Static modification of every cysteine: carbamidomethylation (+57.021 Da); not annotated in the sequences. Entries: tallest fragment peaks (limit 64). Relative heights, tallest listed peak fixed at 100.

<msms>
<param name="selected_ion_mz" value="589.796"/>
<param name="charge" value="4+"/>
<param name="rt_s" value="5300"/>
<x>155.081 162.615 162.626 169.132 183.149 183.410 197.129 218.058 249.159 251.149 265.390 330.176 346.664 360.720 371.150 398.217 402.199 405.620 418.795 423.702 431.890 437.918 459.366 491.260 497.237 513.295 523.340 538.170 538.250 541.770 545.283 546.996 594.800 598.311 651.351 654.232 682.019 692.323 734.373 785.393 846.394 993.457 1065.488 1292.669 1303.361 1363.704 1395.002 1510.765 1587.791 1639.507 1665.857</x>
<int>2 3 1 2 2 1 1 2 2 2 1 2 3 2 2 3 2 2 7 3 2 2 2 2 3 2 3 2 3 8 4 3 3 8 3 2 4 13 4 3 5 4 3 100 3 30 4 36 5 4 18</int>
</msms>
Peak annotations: 541.770 [y9++], 598.311 [y10++ +L], 1292.669 [y11 +P], 1363.704 [y12 +A], 1510.765 [y13 +F], 251.149 [b2 +LH], 398.217 [b3 +F], 545.283 [b4 +F], 692.323 [b5 +M[+15.9949]], 346.664 [b5++], 846.394 [b7 +PG], 423.702 [b7++], 993.457 [b8 +F], 497.237 [b8++], 155.081 [internal PG]
Top candidate: LHFFM[+15.9949]PGFAPLTSRGSQQYR [fairly confident]
PTMs: oxidation on M5; Elemental formula: C108H158N30O28S; Monoisotopic mass: 2355.1583 Da; Intensity explained: 67%; Neutral mass: 2355.155 Da

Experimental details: The sample comes from Carassius carassius. Experimental condition: material: brain; extract: phosphopeptides (TiO2 enrichment). Digestion of the proteins employed trypsin. The experiment used Q Exactive as its mass spectrometer.